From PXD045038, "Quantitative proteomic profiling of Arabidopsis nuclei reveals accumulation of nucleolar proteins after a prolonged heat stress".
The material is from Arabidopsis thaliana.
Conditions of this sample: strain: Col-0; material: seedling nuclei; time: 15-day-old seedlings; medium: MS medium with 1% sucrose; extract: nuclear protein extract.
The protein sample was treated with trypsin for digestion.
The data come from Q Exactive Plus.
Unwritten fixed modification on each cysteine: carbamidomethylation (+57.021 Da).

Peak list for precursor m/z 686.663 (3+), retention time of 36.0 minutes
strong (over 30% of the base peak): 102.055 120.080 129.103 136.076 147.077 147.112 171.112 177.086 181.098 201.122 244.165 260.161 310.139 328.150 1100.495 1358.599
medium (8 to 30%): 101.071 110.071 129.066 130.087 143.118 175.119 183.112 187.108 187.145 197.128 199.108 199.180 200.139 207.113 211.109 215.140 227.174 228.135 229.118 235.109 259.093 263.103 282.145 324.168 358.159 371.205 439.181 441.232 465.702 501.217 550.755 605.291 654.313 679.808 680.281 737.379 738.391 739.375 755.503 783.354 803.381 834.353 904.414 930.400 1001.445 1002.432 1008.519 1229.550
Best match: VDRPADEM[+15.9949]AVEEPTEIIGA
P(correct): 99%
Chemical formula: C86H140N22O34S; Calculated monoisotopic mass: 2056.9623 Da; Intensity explained: 36%; Observed mass: 2056.967 Da; Residues the ladder does not order: V1-R3, P4-D6, P13-I16, G18-A19
Peak identities: immonium E (102.055), y2-H2O (129.066), y2 (147.077), a2 (187.108), y3 (260.161), internal EPT-H2O (310.139), internal EPT (328.150), internal VEE (358.159), b3 (371.205), internal PTEI (441.232), b8++ (465.702), b9++ (501.217), b10++ (550.755), b6 (654.313), b12++ (679.808), b7 (783.354), b15-H2O++ (834.353), b8 (930.400), b9 (1001.445), b10 (1100.495), b11 (1229.550), b12 (1358.599)